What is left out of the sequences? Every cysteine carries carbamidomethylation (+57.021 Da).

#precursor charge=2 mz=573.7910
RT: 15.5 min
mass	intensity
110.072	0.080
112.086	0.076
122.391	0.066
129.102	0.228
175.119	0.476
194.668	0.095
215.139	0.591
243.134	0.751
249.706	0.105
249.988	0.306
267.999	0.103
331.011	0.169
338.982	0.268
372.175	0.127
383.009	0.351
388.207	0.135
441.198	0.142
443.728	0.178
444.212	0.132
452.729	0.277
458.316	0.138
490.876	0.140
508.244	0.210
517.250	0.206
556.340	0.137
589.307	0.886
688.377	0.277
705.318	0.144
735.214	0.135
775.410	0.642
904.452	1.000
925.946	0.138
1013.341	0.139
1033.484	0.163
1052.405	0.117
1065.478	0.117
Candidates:
1) LEESVGNKDR	0.99
Molecular formula: C46H79N15O19; Monoisotopic mass: 1145.5677 Da; Explained intensity: 68%; Bond coverage: 6 of 9; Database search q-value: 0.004; Precursor neutral mass: 1145.567 Da; Order not fixed by the main ion series: G6-D9
Annotation: 112.086 (immonium R-NH3) | 175.119 (y1) | 215.139 (a2) | 243.134 (b2) | 372.175 (b3) | 388.207 (y7 2+) | 441.198 (b4-H2O) | 443.728 (y8-H2O 2+) | 444.212 (y8-NH3 2+) | 452.729 (y8 2+) | 508.244 (y9-H2O 2+) | 517.250 (y9 2+) | 589.307 (y5) | 688.377 (y6) | 775.410 (y7) | 904.452 (y8) | 1033.484 (y9)

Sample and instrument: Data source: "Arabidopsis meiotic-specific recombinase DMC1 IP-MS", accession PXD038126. Sample organism: Arabidopsis thaliana. Conditions of this sample: treatment: anti-FLAG immunoprecipitation. Protease used: trypsin. Note that the data were acquired on Orbitrap Fusion Lumos with HCD fragmentation.